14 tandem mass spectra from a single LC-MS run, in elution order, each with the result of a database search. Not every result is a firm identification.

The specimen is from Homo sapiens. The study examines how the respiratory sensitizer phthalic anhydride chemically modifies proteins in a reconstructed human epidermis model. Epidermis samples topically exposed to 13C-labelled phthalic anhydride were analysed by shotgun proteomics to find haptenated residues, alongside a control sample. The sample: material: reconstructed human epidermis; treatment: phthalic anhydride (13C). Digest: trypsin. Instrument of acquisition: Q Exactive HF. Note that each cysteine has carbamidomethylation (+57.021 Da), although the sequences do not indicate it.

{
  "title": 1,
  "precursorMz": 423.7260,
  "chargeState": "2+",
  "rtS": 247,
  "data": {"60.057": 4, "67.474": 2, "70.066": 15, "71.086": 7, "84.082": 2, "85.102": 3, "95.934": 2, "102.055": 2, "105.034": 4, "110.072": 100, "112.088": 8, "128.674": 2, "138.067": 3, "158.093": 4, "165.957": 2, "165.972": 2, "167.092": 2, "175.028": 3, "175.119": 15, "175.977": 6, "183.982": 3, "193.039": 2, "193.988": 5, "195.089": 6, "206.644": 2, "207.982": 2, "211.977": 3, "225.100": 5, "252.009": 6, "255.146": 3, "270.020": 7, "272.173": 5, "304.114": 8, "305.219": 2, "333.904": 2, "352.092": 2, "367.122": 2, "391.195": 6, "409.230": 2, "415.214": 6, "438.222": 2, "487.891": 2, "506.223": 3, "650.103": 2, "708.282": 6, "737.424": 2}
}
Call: HGSRHPR
Confidence: secure, 98%
Modified residues: none; Theoretical neutral mass: 845.4369 Da; Precursor error: +0.7 ppm
What each peak is: 70.066 (imm. P), 110.072 (imm. H), 112.088 (imm. R-NH3), 158.093 (y1-NH3), 167.092 (a2), 175.119 (y1), 195.089 (b2), 255.146 (y2-NH3), 272.173 (y2), 409.230 (y3), 415.214 (parent-NH3²⁺), 438.222 (b4)

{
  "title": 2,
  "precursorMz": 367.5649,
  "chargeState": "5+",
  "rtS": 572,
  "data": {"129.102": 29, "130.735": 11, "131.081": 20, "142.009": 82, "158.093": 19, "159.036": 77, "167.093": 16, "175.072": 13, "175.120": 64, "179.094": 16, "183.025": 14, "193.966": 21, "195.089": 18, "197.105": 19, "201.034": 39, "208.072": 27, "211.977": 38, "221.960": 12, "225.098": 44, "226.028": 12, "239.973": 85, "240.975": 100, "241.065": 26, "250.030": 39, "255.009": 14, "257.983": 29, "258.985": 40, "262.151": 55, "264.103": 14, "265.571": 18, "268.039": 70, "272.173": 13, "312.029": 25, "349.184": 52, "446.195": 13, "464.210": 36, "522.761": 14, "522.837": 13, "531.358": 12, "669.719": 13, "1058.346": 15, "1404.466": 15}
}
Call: SHQEDRAGHGHSADSSR
Confidence: probable, 90%
Modified residues: none; Theoretical neutral mass: 1832.7898 Da; Precursor error: -0.9 ppm
What each peak is: 158.093 (y1-NH3), 175.120 (y1), 197.105 (a2), 225.098 (b2), 262.151 (y2), 349.184 (y3), 446.195 (y4-H2O), 464.210 (y4)

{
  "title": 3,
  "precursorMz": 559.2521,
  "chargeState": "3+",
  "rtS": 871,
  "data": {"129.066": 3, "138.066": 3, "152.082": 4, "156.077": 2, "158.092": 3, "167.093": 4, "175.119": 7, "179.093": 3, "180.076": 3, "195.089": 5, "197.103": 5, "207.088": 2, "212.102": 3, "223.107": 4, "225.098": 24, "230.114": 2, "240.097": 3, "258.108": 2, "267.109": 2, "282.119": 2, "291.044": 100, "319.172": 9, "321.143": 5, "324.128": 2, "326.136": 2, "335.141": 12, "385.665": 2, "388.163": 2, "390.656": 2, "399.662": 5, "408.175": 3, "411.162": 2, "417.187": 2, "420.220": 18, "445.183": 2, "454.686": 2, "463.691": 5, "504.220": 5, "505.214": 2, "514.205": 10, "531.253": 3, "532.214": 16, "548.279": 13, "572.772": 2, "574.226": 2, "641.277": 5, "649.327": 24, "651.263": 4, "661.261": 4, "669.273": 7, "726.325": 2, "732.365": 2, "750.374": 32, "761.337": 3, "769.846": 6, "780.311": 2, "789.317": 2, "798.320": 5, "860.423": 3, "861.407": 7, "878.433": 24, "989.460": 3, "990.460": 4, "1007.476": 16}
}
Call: HSYSGHEQTTQTGSR
Confidence: secure, 99%
Modified residues: none; Theoretical neutral mass: 1674.7346 Da; Precursor error: -0.1 ppm
What each peak is: 158.092 (y1-NH3), 167.093 (internal-GH-CO), 175.119 (y1), 195.089 (internal-GH), 197.103 (a2), 207.088 (b2-H2O), 212.102 (internal-QT-H2O), 225.098 (b2), 230.114 (internal-QT), 240.097 (internal-EQ-H2O), 258.108 (internal-EQ), 267.109 (internal-HE), 282.119 (internal-SGH), 319.172 (y3), 324.128 (internal-GHE), 326.136 (b6-H2O²⁺), 335.141 (b6²⁺), 388.163 (b3), 390.656 (b7-H2O²⁺), 399.662 (b7²⁺), 411.162 (internal-SGHE), 420.220 (y4), 445.183 (internal-YSGH), 454.686 (b8-H2O²⁺), 463.691 (b8²⁺), 504.220 (a5), 505.214 (b9-H2O²⁺), 514.205 (b5-H2O), 531.253 (y5-NH3), 532.214 (b5), 548.279 (y5), 572.772 (y10²⁺), 641.277 (a6), 649.327 (y6), 651.263 (b6-H2O), 669.273 (b6), 726.325 (y13²⁺), 732.365 (y7-H2O), 750.374 (y7), 761.337 (y14-NH3²⁺), 769.846 (y14²⁺), 780.311 (b7-H2O), 798.320 (b7), 860.423 (y8-H2O), 861.407 (y8-NH3), 878.433 (y8), 989.460 (y9-H2O), 990.460 (y9-H2O+i), 1007.476 (y9)

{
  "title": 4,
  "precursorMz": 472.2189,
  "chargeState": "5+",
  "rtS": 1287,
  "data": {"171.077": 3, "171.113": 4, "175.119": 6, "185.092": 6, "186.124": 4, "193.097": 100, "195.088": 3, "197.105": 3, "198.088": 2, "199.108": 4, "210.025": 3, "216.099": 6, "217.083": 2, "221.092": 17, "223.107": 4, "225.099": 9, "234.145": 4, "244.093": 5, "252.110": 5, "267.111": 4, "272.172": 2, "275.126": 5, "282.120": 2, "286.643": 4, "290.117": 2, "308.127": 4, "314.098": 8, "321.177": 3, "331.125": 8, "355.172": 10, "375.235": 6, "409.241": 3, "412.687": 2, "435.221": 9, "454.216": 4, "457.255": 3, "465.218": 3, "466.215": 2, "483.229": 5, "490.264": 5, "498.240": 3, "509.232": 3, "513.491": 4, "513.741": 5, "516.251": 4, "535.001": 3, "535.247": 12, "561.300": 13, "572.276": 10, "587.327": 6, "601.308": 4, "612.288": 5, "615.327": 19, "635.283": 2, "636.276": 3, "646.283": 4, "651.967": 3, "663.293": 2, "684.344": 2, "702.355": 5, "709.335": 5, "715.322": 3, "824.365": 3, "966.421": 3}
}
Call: GYSPTHREEEYGKNHHNSSK
Confidence: probable, 90%
Modified residues: none; Theoretical neutral mass: 2356.0581 Da; Precursor error: +0.0 ppm
What each peak is: 171.113 (internal-PT-CO), 185.092 (internal-SP), 186.124 (internal-GK), 193.097 (a2), 199.108 (internal-PT), 221.092 (b2), 234.145 (y2), 252.110 (internal-NH), 275.126 (internal-HH), 286.643 (y5²⁺), 290.117 (b3-H2O), 308.127 (b3), 321.177 (y3), 355.172 (y6²⁺), 435.221 (y4), 572.276 (y5), 709.335 (y6), 715.322 (y12²⁺)

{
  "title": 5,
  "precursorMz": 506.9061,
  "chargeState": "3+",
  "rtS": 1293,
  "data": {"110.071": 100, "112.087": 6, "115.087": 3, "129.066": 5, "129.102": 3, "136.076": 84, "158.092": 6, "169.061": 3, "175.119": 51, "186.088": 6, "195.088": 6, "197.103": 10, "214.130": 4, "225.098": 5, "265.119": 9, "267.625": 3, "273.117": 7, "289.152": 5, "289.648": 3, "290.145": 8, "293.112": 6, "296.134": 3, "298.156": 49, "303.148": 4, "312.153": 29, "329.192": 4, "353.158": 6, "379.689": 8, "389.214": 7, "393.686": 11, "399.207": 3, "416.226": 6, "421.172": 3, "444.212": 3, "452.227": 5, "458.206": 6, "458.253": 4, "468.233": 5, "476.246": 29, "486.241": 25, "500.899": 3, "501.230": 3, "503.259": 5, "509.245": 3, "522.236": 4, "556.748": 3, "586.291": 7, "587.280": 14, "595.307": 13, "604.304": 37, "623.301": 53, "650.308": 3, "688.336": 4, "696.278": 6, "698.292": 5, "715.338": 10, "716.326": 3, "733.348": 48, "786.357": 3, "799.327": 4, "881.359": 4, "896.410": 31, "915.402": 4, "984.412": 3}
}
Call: GRQGSHYEQSVDR
Confidence: secure, 99%
Modified residues: none; Theoretical neutral mass: 1517.6971 Da; Precursor error: -0.4 ppm
What each peak is: 110.071 (imm. H), 112.087 (imm. R-NH3), 136.076 (imm. Y), 158.092 (y1-NH3), 175.119 (y1), 186.088 (internal-QG), 197.103 (b2-NH3), 214.130 (b2), 225.098 (internal-SH), 265.119 (internal-YE-CO), 273.117 (y2-NH3), 290.145 (y2), 293.112 (internal-YE), 303.148 (b6-H2O²⁺), 312.153 (b6²⁺), 389.214 (y3), 393.686 (b7²⁺), 399.207 (b4), 421.172 (internal-YEQ), 444.212 (internal-EQSV), 458.206 (b8²⁺), 468.233 (b5-H2O), 476.246 (y4), 486.241 (b5), 500.899 (parent-H2O³⁺), 501.230 (parent-NH3³⁺), 522.236 (b9²⁺), 556.748 (b10-H2O²⁺), 586.291 (y5-H2O), 587.280 (y5-NH3), 595.307 (a6), 604.304 (y5), 623.301 (b6), 715.338 (y6-H2O), 716.326 (y6-NH3), 733.348 (y6), 786.357 (b7), 896.410 (y7), 915.402 (b8)

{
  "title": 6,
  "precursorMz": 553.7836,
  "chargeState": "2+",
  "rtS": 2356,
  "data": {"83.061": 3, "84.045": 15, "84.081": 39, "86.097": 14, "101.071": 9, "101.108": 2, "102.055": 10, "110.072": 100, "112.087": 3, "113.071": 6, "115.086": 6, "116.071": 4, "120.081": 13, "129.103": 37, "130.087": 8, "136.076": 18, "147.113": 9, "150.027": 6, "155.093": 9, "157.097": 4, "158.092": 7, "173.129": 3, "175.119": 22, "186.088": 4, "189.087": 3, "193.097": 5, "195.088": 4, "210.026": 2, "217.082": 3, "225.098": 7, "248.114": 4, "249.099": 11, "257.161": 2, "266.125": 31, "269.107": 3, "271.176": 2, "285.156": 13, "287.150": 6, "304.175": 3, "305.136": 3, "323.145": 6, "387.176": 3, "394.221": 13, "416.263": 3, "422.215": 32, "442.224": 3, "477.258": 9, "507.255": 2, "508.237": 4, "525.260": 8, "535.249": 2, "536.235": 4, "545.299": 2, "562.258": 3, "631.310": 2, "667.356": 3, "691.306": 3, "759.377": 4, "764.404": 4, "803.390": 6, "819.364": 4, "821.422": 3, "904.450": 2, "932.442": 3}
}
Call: FREEEQLR
Confidence: secure, 99%
Modified residues: none; Theoretical neutral mass: 1105.5516 Da; Precursor error: +0.9 ppm
What each peak is: 84.045 (imm. E-H2O), 86.097 (imm. L/I), 101.071 (imm. Q), 102.055 (imm. E), 112.087 (imm. R-NH3), 120.081 (imm. F), 158.092 (y1-NH3), 175.119 (y1), 271.176 (y2-NH3), 287.150 (b2-NH3), 304.175 (b2), 416.263 (y3), 545.299 (y4), 562.258 (b4), 691.306 (b5), 803.390 (y6), 819.364 (b6), 904.450 (a7), 932.442 (b7)

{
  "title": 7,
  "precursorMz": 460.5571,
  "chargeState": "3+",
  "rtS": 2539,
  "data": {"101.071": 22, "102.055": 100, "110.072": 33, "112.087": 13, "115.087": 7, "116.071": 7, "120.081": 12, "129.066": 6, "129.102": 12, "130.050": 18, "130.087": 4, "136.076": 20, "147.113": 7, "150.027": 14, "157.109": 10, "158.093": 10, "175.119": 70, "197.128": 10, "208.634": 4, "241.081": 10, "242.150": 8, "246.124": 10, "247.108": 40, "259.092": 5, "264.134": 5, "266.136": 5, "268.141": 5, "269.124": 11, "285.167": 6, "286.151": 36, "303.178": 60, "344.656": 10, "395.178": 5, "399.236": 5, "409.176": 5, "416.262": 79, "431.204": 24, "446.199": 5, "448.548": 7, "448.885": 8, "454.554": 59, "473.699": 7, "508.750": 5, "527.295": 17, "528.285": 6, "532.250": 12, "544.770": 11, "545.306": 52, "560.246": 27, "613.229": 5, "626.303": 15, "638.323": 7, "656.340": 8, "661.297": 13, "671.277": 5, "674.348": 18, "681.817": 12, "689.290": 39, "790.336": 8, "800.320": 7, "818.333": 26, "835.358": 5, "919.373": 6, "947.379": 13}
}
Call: QYREEEELQR
Confidence: secure, 99%
Modified residues: none; Theoretical neutral mass: 1378.6477 Da; Precursor error: +1.3 ppm
What each peak is: 101.071 (a1), 102.055 (imm. E), 112.087 (imm. R-NH3), 136.076 (imm. Y), 157.109 (y1-H2O), 158.093 (y1-NH3), 175.119 (y1), 208.634 (y3²⁺), 241.081 (internal-EE-H2O), 242.150 (internal-LQ), 259.092 (internal-EE), 264.134 (a2), 285.167 (y2-H2O), 286.151 (y2-NH3), 303.178 (y2), 344.656 (b5-H2O²⁺), 399.236 (y3-NH3), 409.176 (b6-H2O²⁺), 416.262 (y3), 431.204 (b3-NH3), 454.554 (parent-H2O³⁺), 473.699 (b7-H2O²⁺), 527.295 (y4-H2O), 544.770 (y8²⁺), 545.306 (y4), 560.246 (b4-NH3), 626.303 (y9²⁺), 656.340 (y5-H2O), 674.348 (y5), 689.290 (b5-NH3), 818.333 (b6-NH3), 835.358 (b6), 947.379 (b7-NH3)

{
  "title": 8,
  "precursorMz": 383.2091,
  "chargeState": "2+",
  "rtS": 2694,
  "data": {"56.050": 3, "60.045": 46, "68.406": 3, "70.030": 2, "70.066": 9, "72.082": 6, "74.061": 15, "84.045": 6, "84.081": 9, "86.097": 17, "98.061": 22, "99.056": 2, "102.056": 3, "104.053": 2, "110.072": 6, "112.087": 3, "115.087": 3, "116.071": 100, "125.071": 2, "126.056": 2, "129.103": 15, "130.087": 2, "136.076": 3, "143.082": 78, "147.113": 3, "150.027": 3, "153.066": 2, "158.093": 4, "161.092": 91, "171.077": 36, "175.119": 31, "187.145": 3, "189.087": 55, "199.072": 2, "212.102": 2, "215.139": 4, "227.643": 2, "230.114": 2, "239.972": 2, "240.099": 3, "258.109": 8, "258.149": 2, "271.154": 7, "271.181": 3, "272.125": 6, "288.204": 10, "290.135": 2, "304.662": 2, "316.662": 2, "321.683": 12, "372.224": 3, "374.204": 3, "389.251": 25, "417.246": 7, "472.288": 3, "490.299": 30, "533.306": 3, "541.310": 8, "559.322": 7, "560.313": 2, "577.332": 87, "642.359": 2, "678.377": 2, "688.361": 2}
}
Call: STSLTTR
Confidence: favoured, 80%
Competing matches: STSTLTR [outside chance, 15%]
These differ by one swap of neighbours.
What each peak is under the best match: 60.045 (a1), 74.061 (imm. T), 86.097 (imm. L/I), 112.087 (imm. R-NH3), 158.093 (y1-NH3), 161.092 (a2), 171.077 (b2-H2O), 175.119 (y1), 187.145 (internal-LT-CO), 189.087 (b2), 215.139 (internal-LT), 258.109 (b3-H2O), 374.204 (parent-H2O²⁺), 472.288 (y4-H2O), 490.299 (y4), 559.322 (y5-H2O), 577.332 (y5), 678.377 (y6)

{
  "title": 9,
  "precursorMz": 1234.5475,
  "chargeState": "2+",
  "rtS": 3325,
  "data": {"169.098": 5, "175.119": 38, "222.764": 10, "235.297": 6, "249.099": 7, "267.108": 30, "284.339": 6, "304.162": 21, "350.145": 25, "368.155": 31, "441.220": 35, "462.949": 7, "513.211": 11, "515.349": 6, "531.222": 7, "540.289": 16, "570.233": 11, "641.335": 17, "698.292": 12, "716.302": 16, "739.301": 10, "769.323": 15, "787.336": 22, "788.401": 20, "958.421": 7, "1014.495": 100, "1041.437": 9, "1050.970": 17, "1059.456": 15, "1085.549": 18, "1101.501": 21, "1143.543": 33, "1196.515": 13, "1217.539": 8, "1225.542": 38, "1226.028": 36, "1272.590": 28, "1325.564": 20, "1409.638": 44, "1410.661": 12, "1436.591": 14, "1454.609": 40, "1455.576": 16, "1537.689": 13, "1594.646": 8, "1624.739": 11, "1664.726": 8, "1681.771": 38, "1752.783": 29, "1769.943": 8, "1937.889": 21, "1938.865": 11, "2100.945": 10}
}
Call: EHTYGQAGSQHEEPEFTVHER
Confidence: secure, 99%
Modified residues: none; Theoretical neutral mass: 2467.0789 Da; Precursor error: +0.6 ppm
What each peak is: 175.119 (y1), 249.099 (b2-H2O), 267.108 (b2), 304.162 (y2), 350.145 (b3-H2O), 368.155 (b3), 441.220 (y3), 513.211 (b4-H2O), 531.222 (b4), 540.289 (y4), 570.233 (b5-H2O), 641.335 (y5), 698.292 (b6-H2O), 716.302 (b6), 769.323 (b7-H2O), 787.336 (b7), 788.401 (y6), 1014.495 (y8), 1041.437 (b10-H2O), 1050.970 (y18²⁺), 1059.456 (b10), 1101.501 (y19²⁺), 1143.543 (y9), 1196.515 (b11), 1225.542 (parent-H2O²⁺), 1226.028 (parent-NH3²⁺), 1272.590 (y10), 1325.564 (b12), 1409.638 (y11), 1436.591 (b13-H2O), 1454.609 (b13), 1537.689 (y12), 1624.739 (y13), 1664.726 (y14-NH3), 1681.771 (y14), 1752.783 (y15), 1937.889 (y17), 2100.945 (y18)

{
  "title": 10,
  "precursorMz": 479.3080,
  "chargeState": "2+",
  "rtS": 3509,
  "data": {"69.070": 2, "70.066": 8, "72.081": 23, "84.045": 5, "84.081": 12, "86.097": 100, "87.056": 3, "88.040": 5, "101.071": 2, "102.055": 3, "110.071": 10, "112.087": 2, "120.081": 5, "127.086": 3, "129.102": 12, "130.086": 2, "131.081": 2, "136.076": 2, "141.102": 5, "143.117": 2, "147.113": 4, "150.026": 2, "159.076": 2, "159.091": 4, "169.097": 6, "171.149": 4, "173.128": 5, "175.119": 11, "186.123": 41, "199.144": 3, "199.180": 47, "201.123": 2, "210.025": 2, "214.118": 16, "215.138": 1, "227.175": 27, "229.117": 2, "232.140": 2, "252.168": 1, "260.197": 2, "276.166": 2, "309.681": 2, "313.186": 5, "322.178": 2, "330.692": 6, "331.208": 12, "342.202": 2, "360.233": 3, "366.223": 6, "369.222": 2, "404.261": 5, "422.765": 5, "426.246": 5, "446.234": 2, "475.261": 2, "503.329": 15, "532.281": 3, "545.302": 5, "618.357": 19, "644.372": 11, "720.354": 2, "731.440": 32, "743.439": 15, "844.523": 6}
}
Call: ILLDVKTR
Confidence: secure, 99%
Modified residues: none; Theoretical neutral mass: 956.6019 Da; Precursor error: -0.4 ppm
What each peak is: 72.081 (imm. V), 84.081 (imm. K-NH3), 86.097 (imm. L/I), 88.040 (imm. D), 112.087 (imm. R-NH3), 175.119 (y1), 199.180 (a2), 201.123 (internal-LD-CO), 227.175 (b2), 229.117 (internal-LD), 252.168 (y4²⁺), 276.166 (y2), 309.681 (y5²⁺), 342.202 (internal-LLD), 366.223 (y6²⁺), 404.261 (y3), 422.765 (y7²⁺), 503.329 (y4), 618.357 (y5), 731.440 (y6), 844.523 (y7)
Probable second peptide in the scan: NVVVVDGVR, 2+, precursor 478.78. Ions: 214.118 (b2), 313.186 (b3), 331.208 (y3), 446.234 (y4), 545.302 (y5), 644.372 (y6), 743.439 (y7)

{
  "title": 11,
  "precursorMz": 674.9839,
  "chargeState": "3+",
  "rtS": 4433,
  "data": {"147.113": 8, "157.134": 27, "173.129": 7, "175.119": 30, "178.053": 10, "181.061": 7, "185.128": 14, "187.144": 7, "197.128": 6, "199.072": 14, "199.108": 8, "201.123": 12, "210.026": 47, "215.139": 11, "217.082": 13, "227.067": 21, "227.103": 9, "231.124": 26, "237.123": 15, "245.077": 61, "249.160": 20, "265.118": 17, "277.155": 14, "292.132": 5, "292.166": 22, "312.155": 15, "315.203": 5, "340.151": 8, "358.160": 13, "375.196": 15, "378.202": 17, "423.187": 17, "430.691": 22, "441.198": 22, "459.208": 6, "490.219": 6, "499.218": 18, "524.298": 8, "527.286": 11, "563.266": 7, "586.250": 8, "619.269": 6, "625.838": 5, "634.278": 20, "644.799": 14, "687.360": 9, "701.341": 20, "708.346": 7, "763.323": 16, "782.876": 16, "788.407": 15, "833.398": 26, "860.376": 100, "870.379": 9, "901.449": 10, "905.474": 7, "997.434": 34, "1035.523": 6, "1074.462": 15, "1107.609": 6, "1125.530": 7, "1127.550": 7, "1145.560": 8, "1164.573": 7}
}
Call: EDITYLYKHPEGSDAER
Confidence: secure, 99%
Modified residues: none; Theoretical neutral mass: 2021.9330 Da; Precursor error: -1.6 ppm
What each peak is: 175.119 (y1), 187.144 (internal-IT-CO), 197.128 (internal-IT-H2O), 199.108 (internal-PE-CO), 215.139 (internal-IT), 217.082 (a2), 227.067 (b2-H2O), 227.103 (internal-PE), 237.123 (internal-TY-CO), 245.077 (b2), 249.160 (internal-YL-CO), 265.118 (internal-TY), 277.155 (internal-YL), 292.166 (internal-YK), 340.151 (b3-H2O), 358.160 (b3), 375.196 (y3), 378.202 (internal-ITY), 430.691 (y8²⁺), 441.198 (b4-H2O), 459.208 (b4), 490.219 (y4), 499.218 (y9²⁺), 563.266 (y10²⁺), 634.278 (y6), 644.799 (y11²⁺), 701.341 (y12²⁺), 763.323 (y7), 782.876 (y13²⁺), 833.398 (y14²⁺), 860.376 (y8), 997.434 (y9), 1125.530 (y10), 1145.560 (b9-H2O)

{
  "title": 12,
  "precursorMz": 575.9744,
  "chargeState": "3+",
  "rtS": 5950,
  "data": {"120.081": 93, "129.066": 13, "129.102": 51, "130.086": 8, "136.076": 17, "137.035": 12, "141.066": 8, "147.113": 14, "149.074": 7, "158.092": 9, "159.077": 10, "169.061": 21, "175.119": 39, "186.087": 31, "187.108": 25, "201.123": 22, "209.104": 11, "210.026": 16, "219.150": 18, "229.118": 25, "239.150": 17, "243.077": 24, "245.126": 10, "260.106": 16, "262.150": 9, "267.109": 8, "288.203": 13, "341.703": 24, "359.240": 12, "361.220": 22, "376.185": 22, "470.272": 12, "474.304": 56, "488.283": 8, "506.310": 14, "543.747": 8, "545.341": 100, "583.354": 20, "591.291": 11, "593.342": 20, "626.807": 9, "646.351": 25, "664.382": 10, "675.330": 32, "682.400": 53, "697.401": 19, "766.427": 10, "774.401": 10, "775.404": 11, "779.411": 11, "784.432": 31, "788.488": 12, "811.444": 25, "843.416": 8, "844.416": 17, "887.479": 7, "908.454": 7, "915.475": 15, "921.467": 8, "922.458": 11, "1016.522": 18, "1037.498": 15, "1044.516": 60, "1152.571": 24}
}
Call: VRDVINSMEHAIVSR
Confidence: secure, 99%
Modified residues: none; Theoretical neutral mass: 1724.8992 Da; Precursor error: +1.3 ppm
What each peak is: 120.081 (b2-NH3²⁺), 158.092 (y1-NH3), 175.119 (y1), 187.108 (internal-VS), 209.104 (internal-HA), 239.150 (b2-NH3), 245.126 (y2-NH3), 262.150 (y2), 267.109 (internal-EH), 341.703 (y6²⁺), 361.220 (y3), 470.272 (b4), 474.304 (y4), 545.341 (y5), 583.354 (b5), 591.291 (b10²⁺), 626.807 (b11²⁺), 682.400 (y6), 697.401 (b6), 766.427 (b7-H2O), 784.432 (b7), 811.444 (y7), 887.479 (a8), 915.475 (b8), 1016.522 (a9), 1044.516 (b9)

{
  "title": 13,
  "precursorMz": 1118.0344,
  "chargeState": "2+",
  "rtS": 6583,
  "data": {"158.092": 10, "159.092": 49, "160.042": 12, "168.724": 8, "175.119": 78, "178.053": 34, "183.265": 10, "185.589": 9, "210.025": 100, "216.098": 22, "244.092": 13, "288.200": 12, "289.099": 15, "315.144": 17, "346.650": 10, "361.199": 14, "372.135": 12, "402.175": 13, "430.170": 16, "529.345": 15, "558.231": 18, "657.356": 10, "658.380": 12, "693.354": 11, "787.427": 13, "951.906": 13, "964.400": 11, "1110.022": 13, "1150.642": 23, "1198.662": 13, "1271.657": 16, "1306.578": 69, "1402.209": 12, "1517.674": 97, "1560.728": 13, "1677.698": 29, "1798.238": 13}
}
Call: QYREEEEVQQEEEQLLR
Confidence: probable, 90%
Modified residues: none; Theoretical neutral mass: 2234.0451 Da; Precursor error: +4.1 ppm
What each peak is: 158.092 (y1-NH3), 175.119 (y1), 288.200 (y2), 529.345 (y4), 658.380 (y5), 787.427 (y6), 964.400 (b7), 1271.657 (y10)

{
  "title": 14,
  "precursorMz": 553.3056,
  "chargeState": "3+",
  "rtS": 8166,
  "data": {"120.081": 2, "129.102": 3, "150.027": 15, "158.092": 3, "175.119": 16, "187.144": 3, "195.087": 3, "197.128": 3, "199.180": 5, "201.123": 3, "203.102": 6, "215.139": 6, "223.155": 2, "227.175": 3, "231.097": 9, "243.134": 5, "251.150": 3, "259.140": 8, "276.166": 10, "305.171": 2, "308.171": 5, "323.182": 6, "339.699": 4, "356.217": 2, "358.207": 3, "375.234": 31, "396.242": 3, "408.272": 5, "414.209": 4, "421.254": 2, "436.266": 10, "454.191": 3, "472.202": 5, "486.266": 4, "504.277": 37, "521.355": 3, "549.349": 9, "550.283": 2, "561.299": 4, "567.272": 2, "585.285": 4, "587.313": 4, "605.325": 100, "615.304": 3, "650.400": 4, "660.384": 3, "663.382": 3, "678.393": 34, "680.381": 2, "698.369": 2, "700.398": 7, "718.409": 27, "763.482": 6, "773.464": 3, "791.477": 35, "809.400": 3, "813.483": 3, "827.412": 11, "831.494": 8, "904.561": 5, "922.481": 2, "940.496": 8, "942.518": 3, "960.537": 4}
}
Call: EVTRLTLELEAEVR
Confidence: favoured, 65%
Competing matches: none of these [outside chance, 35%]
What each peak is: 158.092 (y1-NH3), 175.119 (y1), 201.123 (a2), 486.266 (b4), 700.398 (b6), 813.483 (b7), 942.518 (b8)